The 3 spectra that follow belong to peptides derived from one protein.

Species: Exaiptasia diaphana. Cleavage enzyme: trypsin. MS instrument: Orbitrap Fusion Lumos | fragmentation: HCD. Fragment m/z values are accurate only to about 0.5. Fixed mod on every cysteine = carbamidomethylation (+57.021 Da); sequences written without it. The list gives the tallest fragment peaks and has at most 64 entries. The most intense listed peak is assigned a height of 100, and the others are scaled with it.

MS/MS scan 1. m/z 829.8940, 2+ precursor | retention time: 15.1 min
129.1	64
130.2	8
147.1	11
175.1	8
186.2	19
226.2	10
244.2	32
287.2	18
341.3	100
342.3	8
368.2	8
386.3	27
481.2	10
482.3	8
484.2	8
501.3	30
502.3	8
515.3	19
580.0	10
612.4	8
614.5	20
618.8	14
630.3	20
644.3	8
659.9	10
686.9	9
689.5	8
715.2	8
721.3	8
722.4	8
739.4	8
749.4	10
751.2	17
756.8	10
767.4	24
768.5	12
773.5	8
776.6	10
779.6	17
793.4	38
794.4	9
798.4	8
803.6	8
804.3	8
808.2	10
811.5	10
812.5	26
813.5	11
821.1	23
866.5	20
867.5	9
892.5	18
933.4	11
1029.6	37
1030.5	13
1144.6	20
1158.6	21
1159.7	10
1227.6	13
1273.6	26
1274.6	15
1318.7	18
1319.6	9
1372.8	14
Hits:
#1 TGKVEDHVYECPPK (99%)
Ions assigned: 147.1 y1 | 244.2 y2 | 341.3 y3 | 501.3 y4 | 793.4 y6 | 892.5 y7 | 1029.6 y8 | 1144.6 y9 | 1273.6 y10 | 1372.8 y11 | 686.9 y11++ | 751.2 y12++ | 779.6 y13++ | 287.2 b3 | 386.3 b4 | 515.3 b5 | 767.4 b7 | 866.5 b8 | 1158.6 b10 | 580.0 b10++ | 1318.7 b11 | 659.9 b11++ | 129.1 y1-H2O | 226.2 y2-H2O | 368.2 b4-H2O | 749.4 b7-H2O | 739.4 a7 | 630.3 y5 or b6 | 821.1 prec-H2O++ | 502.3 y4 iso1 | 768.5 b7 iso1 | 794.4 y6 iso1 | 867.5 b8 iso1 | 1030.5 y8 iso1 | 1159.7 b10 iso1 | 1274.6 y10 iso1 | 1319.6 b11 iso1

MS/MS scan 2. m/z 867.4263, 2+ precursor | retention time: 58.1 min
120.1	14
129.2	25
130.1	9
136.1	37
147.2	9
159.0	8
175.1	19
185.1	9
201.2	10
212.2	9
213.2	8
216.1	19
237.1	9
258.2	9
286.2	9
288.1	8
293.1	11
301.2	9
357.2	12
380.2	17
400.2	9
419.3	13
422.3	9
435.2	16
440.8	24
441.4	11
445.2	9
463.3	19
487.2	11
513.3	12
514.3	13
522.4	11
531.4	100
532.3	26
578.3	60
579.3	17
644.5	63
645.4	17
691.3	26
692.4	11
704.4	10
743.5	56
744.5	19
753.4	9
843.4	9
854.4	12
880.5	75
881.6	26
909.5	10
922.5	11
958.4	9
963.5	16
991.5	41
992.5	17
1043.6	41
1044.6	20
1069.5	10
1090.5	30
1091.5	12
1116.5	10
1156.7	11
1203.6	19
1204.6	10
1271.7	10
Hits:
#1 [-17.0265]-QSTYDLYHVIPSATR (99%)
Ions assigned: 175.1 y1 | 531.4 y5 | 644.5 y6 | 743.5 y7 | 880.5 y8 | 1043.6 y9 | 522.4 y9++ | 1156.7 y10 | 1271.7 y11 | 463.3 b4 | 578.3 b5 | 691.3 b6 | 854.4 b7 | 991.5 b8 | 1090.5 b9 | 1203.6 b10 | 258.2 y2-H2O | 514.3 y5-NH3 | 445.2 b4-H2O | 435.2 a4 | 963.5 a8 | 513.3 y5-H2O or y9-H2O++ | 136.1 immonium Y | 532.3 y5 iso1 | 579.3 b5 iso1 | 645.4 y6 iso1 | 692.4 b6 iso1 | 744.5 y7 iso1 | 881.6 y8 iso1 | 992.5 b8 iso1 | 1044.6 y9 iso1 | 1091.5 b9 iso1 | 1204.6 b10 iso1

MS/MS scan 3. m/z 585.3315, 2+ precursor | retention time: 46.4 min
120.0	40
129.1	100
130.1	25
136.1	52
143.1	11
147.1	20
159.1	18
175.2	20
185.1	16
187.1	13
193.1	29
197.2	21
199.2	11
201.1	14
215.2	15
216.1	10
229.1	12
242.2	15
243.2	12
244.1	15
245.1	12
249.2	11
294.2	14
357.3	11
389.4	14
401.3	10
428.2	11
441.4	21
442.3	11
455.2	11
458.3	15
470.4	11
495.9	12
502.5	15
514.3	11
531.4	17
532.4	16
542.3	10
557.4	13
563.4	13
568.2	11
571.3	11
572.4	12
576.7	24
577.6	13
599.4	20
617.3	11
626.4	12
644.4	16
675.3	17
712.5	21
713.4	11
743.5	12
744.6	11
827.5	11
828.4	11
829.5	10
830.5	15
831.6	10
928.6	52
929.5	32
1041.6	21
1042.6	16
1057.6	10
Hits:
#1 KITDIGTFFK (99%)
Ions assigned: 147.1 y1 | 294.2 y2 | 542.3 y4 | 599.4 y5 | 712.5 y6 | 827.5 y7 | 928.6 y8 | 1041.6 y9 | 242.2 b2 | 458.3 b4 | 129.1 y1-H2O | 441.4 y3 or b4-NH3 | 120.0 immonium F | 713.4 y6 iso1 | 929.5 y8 iso1 | 1042.6 y9 iso1

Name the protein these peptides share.
Uncharacterized protein (A0A913YS67).

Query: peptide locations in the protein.
TGKVEDHVYECPPK (46-59), QSTYDLYHVIPSATR (145-159), KITDIGTFFK (171-180).

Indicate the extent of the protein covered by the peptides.
39 of 283 residues (14%).